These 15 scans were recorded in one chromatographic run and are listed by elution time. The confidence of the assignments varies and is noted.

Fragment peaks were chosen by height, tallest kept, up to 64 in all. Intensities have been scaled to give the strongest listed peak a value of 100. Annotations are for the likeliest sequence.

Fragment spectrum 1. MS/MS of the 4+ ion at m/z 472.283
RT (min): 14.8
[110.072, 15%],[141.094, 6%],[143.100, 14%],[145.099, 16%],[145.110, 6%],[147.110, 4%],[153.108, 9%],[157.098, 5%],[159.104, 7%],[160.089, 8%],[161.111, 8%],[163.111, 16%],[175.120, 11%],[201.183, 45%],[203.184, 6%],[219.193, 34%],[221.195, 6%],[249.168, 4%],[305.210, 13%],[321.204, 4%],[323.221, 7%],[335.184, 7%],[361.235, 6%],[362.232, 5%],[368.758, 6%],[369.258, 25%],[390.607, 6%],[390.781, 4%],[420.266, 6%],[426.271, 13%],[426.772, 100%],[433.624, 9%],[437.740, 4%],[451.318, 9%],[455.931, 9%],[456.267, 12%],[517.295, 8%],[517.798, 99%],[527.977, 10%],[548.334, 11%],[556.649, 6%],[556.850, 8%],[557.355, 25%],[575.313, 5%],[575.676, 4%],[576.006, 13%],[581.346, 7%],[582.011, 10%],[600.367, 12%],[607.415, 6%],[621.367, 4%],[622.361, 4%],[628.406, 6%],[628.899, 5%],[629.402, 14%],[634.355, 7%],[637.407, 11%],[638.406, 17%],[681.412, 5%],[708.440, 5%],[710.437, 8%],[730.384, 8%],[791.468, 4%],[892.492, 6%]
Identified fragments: 175.120: y1, 305.210: intact tag, 361.235: y3(2+), 369.258: b1(2+), 426.772: b2(2+), 517.798: y6(2+), 575.313: y7(2+), 607.415: y2
Leading candidate: [iTRAQ8plex]-K[iTRAQ8plex]DPSENK[iTRAQ8plex]R
P(correct): 50%
Lower-ranked matches: something unlisted (50%)
Observed mass: 1885.103 Da

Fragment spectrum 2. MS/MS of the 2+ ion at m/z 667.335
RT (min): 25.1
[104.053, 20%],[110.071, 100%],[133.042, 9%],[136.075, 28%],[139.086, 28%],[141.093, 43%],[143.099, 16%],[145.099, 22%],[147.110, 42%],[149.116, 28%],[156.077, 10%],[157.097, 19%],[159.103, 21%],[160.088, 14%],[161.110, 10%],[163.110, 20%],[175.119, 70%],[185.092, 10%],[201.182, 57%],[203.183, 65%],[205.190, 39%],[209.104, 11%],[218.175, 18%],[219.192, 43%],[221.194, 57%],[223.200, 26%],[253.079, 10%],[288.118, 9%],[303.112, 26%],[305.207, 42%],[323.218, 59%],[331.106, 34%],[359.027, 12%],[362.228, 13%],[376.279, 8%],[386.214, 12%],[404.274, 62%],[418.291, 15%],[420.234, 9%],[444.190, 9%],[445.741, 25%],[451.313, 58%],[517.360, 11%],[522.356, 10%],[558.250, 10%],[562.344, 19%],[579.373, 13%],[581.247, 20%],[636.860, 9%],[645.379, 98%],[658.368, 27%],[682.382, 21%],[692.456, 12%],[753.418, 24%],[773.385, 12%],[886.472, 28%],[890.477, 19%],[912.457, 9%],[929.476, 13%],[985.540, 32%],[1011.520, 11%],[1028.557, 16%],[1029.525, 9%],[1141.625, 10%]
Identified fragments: none
Leading candidate: not identified
Observed mass: 1332.655 Da

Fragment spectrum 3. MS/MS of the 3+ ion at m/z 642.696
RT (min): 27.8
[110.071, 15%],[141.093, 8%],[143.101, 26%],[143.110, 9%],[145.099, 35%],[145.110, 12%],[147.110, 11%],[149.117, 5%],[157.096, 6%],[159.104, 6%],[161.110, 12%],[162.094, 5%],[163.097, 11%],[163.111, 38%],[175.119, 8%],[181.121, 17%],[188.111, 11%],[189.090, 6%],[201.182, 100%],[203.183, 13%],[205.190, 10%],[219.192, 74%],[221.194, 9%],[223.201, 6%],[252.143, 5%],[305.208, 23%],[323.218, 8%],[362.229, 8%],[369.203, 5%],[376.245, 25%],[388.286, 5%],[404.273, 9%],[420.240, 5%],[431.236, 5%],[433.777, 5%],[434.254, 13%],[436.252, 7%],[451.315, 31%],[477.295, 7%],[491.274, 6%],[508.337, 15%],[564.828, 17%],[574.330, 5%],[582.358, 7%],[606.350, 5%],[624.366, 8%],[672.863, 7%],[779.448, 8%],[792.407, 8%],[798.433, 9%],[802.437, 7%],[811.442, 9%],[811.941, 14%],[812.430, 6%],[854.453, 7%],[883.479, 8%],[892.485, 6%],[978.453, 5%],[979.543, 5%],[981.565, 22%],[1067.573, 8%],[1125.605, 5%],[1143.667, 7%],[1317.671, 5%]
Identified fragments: 433.777: b2(2+), 434.254: b1, 451.315: y1, 564.828: b4(2+), 582.358: y2, 672.863: b6(2+), 798.433: y4
Leading candidate: [iTRAQ8plex]-EK[iTRAQ8plex]FDSEMK[iTRAQ8plex]
P(correct): 75%
Lower-ranked matches: something unlisted (25%)
Observed mass: 1925.066 Da

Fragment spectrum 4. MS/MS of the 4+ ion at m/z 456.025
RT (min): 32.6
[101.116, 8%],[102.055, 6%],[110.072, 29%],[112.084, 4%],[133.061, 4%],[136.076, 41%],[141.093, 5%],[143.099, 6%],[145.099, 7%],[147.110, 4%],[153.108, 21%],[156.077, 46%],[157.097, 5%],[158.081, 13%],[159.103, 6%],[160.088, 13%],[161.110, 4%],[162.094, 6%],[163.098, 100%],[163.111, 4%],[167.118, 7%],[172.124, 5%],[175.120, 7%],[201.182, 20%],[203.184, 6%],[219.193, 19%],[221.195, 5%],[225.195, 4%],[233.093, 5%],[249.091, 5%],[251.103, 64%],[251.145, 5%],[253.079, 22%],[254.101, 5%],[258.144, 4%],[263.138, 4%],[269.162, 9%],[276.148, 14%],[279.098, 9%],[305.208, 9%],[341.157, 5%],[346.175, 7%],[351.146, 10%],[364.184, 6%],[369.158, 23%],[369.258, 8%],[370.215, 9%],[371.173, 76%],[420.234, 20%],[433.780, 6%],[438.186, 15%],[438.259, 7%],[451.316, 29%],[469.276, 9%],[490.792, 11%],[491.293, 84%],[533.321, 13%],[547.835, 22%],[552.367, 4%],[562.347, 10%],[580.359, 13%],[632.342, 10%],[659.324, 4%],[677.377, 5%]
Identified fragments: 102.055: imm(E), 369.258: b1(2+), 433.780: b2(2+), 451.316: y1, 491.293: b3(2+), 547.835: b4(2+), 562.347: y2-H2O, 580.359: y2, 677.377: b6-NH3(2+)
Leading candidate: [iTRAQ8plex]-K[iTRAQ8plex]EDLFEK[iTRAQ8plex]
P(correct): 90%
Modifications: an iTRAQ 8-plex tag on the N-terminus, an iTRAQ 8-plex tag on K1 and an iTRAQ 8-plex tag on K7; Calculated mass: 1820.0812 Da; Share of listed intensity explained: 19%; Observed mass: 1820.071 Da; Order not shown by the fragments: none

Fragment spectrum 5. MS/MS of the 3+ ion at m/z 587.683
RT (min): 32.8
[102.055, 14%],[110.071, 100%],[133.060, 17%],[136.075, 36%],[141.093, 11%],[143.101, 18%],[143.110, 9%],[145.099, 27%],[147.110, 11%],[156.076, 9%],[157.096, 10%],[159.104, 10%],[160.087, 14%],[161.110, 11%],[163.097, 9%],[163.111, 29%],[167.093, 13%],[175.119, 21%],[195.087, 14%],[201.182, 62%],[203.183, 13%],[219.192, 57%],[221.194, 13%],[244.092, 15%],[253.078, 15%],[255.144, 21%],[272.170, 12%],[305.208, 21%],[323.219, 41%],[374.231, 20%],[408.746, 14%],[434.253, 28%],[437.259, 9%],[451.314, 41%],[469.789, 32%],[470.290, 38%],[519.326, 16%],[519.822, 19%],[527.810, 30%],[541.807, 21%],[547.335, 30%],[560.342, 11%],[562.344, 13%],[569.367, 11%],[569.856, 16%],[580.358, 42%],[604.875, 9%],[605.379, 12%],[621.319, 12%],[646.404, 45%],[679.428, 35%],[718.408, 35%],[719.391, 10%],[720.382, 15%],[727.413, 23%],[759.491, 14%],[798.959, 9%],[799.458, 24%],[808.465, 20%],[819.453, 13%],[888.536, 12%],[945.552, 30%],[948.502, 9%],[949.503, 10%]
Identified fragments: 102.055: imm(E), 110.071: imm(H), 408.746: y4(2+), 434.253: b1, 437.259: y5(2+), 451.314: y1, 541.807: b7(2+), 547.335: b2, 562.344: y2-H2O, 580.358: y2, 646.404: b3, 679.428: y3, 759.491: b4, 799.458: y4-NH3, 888.536: b5, 945.552: b6
Leading candidate: [iTRAQ8plex]-EIVIEGHVEK[iTRAQ8plex]
P(correct): 98%
Modifications: an iTRAQ 8-plex tag on the N-terminus and an iTRAQ 8-plex tag on K10; Calculated mass: 1760.0294 Da; Share of listed intensity explained: 34%; Organism: Penaeus vannamei; Observed mass: 1760.027 Da; Order not shown by the fragments: none

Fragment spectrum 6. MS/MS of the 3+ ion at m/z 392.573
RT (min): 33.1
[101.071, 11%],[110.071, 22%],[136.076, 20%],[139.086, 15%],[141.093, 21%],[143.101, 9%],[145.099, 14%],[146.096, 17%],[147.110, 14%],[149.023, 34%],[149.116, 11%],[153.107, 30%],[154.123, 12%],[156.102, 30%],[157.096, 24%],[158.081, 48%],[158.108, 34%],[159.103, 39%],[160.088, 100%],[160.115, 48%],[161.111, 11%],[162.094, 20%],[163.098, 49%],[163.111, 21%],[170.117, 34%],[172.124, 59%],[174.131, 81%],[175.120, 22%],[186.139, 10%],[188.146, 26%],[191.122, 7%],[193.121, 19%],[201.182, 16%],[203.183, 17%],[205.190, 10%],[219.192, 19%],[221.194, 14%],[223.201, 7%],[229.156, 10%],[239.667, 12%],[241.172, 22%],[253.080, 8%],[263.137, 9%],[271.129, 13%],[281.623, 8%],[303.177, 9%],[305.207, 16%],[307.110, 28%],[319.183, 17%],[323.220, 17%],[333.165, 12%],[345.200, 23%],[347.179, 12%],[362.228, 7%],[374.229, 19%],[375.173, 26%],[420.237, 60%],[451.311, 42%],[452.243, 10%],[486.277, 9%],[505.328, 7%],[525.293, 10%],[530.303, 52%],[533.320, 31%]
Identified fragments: 101.071: imm(Q), 175.120: y1, 303.177: y2, 420.237: b1, 505.328: a2, 530.303: y5, 533.320: b2
Leading candidate: [iTRAQ8plex]-DLIGAVQR
P(correct): 55%
Lower-ranked matches: something unlisted (45%)
Observed mass: 1174.697 Da

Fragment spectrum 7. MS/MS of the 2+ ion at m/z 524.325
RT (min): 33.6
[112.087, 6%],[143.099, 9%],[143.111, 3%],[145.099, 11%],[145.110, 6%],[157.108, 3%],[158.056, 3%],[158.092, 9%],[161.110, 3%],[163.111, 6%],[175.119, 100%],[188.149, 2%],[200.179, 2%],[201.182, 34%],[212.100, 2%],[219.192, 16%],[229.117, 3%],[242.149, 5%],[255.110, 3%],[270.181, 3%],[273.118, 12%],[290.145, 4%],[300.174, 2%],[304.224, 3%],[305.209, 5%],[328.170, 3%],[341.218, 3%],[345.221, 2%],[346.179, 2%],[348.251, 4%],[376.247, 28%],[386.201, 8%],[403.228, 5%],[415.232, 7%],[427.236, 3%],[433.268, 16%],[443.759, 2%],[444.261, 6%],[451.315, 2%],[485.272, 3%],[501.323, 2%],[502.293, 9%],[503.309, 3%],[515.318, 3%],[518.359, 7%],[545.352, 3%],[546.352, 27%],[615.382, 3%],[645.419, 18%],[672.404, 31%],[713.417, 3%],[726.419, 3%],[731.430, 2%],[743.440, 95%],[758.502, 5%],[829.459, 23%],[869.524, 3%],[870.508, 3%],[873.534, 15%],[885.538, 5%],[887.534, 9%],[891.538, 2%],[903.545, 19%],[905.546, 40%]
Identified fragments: 112.087: imm(R-NH3), 157.108: y1-H2O, 158.092: y1-NH3, 175.119: y1, 229.117: int(LD), 270.181: int(GIV), 273.118: y2-NH3, 290.145: y2, 305.209: intact tag, 348.251: a1, 376.247: b1, 386.201: y3-NH3, 403.228: y3, 433.268: b2, 485.272: y4-NH3, 502.293: y4, 515.318: p-H2O(2+), 518.359: a3, 546.352: b3, 615.382: y5, 645.419: b4, 672.404: y6, 758.502: b5, 873.534: b6
Leading candidate: [iTRAQ8plex]-AGIVLDR
P(correct): 95%
Modifications: an iTRAQ 8-plex tag on the N-terminus; Calculated mass: 1046.6391 Da; Share of listed intensity explained: 48%; Organism: Penaeus vannamei; Observed mass: 1046.635 Da; Order not shown by the fragments: none

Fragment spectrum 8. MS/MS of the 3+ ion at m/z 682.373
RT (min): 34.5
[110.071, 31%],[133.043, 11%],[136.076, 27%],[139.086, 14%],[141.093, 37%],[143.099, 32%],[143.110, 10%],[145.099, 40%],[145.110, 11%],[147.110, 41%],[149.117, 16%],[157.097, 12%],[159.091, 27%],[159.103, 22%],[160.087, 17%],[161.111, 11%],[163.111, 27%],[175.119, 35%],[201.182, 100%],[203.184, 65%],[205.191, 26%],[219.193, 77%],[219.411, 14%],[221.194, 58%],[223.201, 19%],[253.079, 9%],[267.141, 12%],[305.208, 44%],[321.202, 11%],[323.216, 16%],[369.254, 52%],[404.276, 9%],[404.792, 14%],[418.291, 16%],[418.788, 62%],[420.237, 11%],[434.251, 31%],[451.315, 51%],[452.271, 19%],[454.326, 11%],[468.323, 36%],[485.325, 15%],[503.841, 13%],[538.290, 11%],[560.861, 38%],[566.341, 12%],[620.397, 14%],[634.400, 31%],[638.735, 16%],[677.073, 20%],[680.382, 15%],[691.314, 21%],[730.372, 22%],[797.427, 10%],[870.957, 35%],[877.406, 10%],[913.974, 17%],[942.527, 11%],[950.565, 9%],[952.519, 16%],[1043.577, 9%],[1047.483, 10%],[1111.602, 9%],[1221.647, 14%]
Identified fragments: 136.076: imm(Y), 451.315: y1, 566.341: y2, 730.372: b3, 797.427: y8(2+), 1047.483: b6
Leading candidate: [iTRAQ8plex]-FYDMADK[iTRAQ8plex]DK[iTRAQ8plex]
P(correct): 65%
Lower-ranked matches: something unlisted (35%)
Observed mass: 2044.097 Da

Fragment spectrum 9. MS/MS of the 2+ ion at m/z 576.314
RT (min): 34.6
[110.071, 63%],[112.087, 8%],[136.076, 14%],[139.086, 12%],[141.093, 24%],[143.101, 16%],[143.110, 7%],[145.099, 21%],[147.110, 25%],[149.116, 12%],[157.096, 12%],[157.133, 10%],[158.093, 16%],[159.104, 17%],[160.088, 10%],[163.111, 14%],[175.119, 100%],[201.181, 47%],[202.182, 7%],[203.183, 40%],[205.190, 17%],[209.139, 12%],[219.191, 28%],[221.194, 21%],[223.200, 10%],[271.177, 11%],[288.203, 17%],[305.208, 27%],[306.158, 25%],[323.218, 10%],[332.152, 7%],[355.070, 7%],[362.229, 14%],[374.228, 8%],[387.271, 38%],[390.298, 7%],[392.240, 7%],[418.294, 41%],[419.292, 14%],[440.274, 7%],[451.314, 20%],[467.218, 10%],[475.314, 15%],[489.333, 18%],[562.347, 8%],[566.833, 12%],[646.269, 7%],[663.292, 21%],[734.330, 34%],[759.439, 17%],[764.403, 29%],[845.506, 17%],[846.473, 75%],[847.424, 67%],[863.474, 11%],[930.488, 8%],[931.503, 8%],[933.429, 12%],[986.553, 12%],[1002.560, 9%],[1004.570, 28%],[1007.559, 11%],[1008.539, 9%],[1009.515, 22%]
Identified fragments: none
Leading candidate: no confident match
Observed mass: 1150.613 Da

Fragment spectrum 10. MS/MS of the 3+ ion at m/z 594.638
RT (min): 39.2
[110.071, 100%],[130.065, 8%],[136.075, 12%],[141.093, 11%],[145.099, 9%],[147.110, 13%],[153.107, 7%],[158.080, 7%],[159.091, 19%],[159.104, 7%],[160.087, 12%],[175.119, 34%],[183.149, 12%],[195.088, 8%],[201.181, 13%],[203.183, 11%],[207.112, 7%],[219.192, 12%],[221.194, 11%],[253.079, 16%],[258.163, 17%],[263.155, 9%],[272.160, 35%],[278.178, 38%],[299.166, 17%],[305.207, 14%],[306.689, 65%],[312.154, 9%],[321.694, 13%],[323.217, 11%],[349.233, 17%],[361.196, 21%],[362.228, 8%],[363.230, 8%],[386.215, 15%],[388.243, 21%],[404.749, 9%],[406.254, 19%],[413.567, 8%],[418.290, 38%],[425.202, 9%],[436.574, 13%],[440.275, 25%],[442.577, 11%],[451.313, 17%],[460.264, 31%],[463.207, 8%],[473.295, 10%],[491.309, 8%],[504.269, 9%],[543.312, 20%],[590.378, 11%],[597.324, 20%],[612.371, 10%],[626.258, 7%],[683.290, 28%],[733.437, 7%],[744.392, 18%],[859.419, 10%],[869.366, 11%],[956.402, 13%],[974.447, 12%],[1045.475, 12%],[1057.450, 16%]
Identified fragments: none
Leading candidate: no reliable match
Observed mass: 1780.892 Da

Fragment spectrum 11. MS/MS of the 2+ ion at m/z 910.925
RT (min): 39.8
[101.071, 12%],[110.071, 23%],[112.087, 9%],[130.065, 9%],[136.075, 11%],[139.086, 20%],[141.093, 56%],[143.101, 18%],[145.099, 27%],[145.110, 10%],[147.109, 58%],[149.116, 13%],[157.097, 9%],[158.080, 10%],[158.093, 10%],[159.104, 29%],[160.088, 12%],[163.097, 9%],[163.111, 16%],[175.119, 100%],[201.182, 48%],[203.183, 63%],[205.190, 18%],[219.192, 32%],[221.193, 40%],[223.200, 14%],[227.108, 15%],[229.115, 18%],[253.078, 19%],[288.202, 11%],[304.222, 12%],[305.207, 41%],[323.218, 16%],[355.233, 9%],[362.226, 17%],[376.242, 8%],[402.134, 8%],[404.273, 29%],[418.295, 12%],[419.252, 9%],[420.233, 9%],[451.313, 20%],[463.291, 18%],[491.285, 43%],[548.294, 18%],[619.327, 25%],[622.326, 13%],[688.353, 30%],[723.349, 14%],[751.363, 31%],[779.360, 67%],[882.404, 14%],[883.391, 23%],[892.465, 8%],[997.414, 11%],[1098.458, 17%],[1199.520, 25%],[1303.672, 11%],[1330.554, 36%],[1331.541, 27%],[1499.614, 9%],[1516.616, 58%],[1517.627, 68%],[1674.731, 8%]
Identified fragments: 101.071: imm(Q), 112.087: imm(R-NH3), 158.093: y1-NH3, 175.119: y1, 463.291: a1, 491.285: b1, 622.326: b2, 723.349: y6, 997.414: y8, 1098.458: y9, 1199.520: y10, 1330.554: y11
Leading candidate: [iTRAQ8plex]-WMTTNC[Carbamidomethyl]GFTQDR
P(correct): 85%
Lower-ranked matches: something unlisted (15%)
Modifications: an iTRAQ 8-plex tag on the N-terminus and carbamidomethylation on C6; Calculated mass: 1819.8288 Da; Share of listed intensity explained: 20%; Observed mass: 1819.835 Da; Order not shown by the fragments: N5-C6, G7-D11

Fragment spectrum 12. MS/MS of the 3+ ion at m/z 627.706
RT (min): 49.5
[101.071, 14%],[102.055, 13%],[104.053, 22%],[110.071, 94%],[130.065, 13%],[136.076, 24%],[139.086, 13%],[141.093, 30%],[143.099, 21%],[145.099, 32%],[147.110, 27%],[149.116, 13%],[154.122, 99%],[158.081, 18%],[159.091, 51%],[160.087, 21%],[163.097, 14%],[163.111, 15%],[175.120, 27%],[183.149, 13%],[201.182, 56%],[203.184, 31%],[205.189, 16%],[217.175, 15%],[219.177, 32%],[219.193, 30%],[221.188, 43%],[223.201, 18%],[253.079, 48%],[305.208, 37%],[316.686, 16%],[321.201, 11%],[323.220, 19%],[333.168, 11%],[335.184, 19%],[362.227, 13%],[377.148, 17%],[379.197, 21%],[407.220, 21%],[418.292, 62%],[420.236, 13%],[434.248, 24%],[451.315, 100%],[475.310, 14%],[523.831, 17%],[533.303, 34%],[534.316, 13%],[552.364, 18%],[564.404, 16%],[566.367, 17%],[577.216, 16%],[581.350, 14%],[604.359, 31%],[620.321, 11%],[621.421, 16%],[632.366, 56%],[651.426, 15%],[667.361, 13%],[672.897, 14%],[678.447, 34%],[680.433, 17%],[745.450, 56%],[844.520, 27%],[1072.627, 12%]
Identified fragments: 104.053: imm(M), 362.227: b1, 451.315: y1, 533.303: b3, 564.404: y2, 621.421: y3, 632.366: b4, 678.447: y4, 745.450: b5, 844.520: b6, 1072.627: b8
Leading candidate: [iTRAQ8plex]-GGNVLVLDMGGLK[iTRAQ8plex]
P(correct): 99%
Modifications: an iTRAQ 8-plex tag on the N-terminus and an iTRAQ 8-plex tag on K13; Calculated mass: 1880.1015 Da; Share of listed intensity explained: 23%; Organism: Penaeus vannamei; Observed mass: 1880.096 Da; Order not shown by the fragments: G2-N3, L7-D8

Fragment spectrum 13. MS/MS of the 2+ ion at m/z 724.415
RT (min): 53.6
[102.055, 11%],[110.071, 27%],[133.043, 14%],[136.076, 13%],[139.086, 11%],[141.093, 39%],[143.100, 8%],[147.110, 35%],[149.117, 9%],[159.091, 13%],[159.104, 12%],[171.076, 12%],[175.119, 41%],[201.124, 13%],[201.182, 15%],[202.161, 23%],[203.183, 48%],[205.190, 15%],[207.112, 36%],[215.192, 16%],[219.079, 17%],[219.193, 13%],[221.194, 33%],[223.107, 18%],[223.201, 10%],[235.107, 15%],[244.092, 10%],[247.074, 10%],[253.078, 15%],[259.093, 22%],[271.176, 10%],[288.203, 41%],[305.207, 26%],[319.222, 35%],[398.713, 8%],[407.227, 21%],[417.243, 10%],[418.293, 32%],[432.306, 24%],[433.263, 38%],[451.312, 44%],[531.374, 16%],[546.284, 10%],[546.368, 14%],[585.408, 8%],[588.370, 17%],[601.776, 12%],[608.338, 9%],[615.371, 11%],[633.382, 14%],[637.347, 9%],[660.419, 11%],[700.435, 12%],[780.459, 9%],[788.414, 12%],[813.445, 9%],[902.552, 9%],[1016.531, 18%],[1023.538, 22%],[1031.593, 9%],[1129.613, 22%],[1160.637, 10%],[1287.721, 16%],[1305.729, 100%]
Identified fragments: 102.055: imm(E), 175.119: y1, 271.176: y2-NH3, 288.203: y2, 417.243: y3, 433.263: b1, 546.284: y4, 637.347: b8(2+), 660.419: b3, 788.414: y6, 902.552: b5, 1031.593: b6, 1160.637: b7
Leading candidate: [iTRAQ8plex]-QARELEELR
P(correct): 70%
Lower-ranked matches: something unlisted (30%)
Observed mass: 1446.815 Da

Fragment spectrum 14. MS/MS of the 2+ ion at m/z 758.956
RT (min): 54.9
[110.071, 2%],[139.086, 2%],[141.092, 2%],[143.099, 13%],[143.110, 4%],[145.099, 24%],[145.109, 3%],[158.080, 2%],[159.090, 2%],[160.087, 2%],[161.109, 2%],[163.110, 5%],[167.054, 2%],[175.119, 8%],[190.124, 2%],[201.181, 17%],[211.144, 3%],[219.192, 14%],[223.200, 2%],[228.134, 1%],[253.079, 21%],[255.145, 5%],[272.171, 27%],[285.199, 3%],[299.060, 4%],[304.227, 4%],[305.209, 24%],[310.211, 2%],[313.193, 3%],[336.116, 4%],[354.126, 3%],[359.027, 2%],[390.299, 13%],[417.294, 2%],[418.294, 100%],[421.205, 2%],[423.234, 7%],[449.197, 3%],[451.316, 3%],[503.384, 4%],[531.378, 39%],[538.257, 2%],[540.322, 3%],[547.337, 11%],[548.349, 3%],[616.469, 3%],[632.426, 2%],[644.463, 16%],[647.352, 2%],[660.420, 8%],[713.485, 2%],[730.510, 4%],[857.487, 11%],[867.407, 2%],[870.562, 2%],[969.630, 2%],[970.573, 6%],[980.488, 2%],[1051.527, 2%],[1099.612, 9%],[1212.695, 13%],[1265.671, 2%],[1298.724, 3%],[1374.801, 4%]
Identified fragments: 175.119: y1, 211.144: int(LP), 255.145: y2-NH3, 272.171: y2, 310.211: int(PLV), 390.299: a1, 418.294: b1, 547.337: b2, 632.426: a3, 647.352: y5, 660.420: b3, 857.487: y7, 870.562: b5, 969.630: b6, 970.573: y8, 1099.612: y9
Leading candidate: [iTRAQ8plex]-IELPLVFEPR
P(correct): 90%
Modifications: an iTRAQ 8-plex tag on the N-terminus; Calculated mass: 1515.8968 Da; Share of listed intensity explained: 42%; Observed mass: 1515.897 Da; Order not shown by the fragments: P4-L5, F7-E8

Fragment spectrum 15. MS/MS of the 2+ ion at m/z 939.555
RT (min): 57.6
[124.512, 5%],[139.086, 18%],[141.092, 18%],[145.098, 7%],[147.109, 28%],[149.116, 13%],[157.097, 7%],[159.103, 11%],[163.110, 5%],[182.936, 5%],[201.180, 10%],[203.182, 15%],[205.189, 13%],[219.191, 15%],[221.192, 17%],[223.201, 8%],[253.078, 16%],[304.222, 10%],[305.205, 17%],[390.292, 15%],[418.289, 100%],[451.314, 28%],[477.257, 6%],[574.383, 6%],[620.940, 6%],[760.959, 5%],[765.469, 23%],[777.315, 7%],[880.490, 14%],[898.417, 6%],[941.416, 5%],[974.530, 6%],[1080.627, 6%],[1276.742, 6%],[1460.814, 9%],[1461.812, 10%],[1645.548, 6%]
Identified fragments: none
Leading candidate: no peptide assigned
Observed mass: 1877.095 Da

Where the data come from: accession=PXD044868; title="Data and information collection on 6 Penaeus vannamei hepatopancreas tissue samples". The sample was obtained from Penaeus vannamei. The digesting enzyme was trypsin. The instrument was Q Exactive HF.